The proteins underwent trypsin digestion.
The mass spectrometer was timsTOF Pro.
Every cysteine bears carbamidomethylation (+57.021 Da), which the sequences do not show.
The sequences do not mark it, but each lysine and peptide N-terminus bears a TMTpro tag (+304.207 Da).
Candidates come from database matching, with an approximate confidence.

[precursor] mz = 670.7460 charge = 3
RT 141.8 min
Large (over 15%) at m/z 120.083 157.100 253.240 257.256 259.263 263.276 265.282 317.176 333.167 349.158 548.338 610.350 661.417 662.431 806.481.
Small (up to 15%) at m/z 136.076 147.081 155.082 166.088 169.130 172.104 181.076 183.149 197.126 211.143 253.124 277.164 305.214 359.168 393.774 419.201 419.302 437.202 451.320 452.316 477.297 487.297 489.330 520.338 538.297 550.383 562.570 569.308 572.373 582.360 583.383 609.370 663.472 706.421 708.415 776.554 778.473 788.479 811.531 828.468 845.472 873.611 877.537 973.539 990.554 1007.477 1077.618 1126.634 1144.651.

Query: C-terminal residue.
Residue: lysine (K).

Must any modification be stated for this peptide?
No, there is none to report.

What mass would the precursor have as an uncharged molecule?
2009.216 Da, i.e. (m/z − 1.00728) × 3.

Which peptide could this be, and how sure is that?
1. TAALQSNFPLLVK 0.99

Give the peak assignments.
120.083	F immonium
305.214	whole tag
451.320	y1
477.297	b2
520.338	a3
548.338	b3
550.383	y2
661.417	b4
663.472	y3
776.554	y4
873.611	y5
973.539	b7-NH3
990.554	b7

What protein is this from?
Cytochrome P450 20A1 isoform X3 (LOC100768685, A0A9J7F765), residues 140 to 152; number of other genes with the same peptide: 1.